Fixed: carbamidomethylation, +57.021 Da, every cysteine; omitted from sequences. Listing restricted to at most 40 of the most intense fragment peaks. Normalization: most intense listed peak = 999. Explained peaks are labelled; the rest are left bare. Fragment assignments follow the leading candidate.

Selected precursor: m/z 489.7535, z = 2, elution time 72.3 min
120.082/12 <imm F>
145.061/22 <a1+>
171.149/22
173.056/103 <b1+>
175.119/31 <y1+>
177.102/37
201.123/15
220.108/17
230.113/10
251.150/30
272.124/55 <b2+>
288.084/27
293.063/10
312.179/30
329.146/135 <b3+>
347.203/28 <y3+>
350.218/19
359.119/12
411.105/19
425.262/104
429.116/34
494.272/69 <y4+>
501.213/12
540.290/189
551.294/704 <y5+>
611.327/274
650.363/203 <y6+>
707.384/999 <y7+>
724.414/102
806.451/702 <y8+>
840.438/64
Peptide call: [+43.0058]-EVGVGFATR - probable, 90%
Formula: C42H67N13O14
Calculated mass: 977.4930 Da
Mass error: -0.6 ppm
Explained intensity: 75%
From protein: Fatty acid-binding protein, adipocyte (FABP4, P15090)
Precursor neutral mass: 977.492 Da

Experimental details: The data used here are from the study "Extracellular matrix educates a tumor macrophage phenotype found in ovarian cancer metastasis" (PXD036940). Sample: Homo sapiens. Recorded for this sample: clinical group: ovarian cancer metastasis; extract: ECM enrichment, urea solubilization, trypsin digest. Protein cleavage by trypsin. The data come from Q Exactive.